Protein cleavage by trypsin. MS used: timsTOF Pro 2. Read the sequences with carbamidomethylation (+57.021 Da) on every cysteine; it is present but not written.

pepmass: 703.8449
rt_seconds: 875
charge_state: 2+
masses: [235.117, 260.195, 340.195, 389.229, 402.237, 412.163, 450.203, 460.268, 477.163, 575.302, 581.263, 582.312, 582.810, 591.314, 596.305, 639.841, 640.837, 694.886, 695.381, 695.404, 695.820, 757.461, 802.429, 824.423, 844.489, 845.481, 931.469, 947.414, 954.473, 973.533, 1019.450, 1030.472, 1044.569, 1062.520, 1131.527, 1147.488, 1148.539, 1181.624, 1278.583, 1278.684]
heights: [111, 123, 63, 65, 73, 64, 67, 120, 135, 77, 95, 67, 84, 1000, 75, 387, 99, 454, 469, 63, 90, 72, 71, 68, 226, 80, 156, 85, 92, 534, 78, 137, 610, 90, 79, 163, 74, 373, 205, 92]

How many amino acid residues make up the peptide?
Residue count: 12.

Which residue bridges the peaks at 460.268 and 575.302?
Difference 115.034, in line with aspartate (D) (residue mass 115.027).

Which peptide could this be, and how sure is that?
KSEMEVQDAELK 99%

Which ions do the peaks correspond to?
1278.58	y11
1147.49	b10
931.47	y8
260.20	y2
460.27	y4
1062.52	y9
947.41	b8
575.30	y5
802.43	y7

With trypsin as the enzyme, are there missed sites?
The count is 1, after K1.

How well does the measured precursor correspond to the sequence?
The calculated m/z equals 703.8452; accordingly, the error equals -0.5 ppm.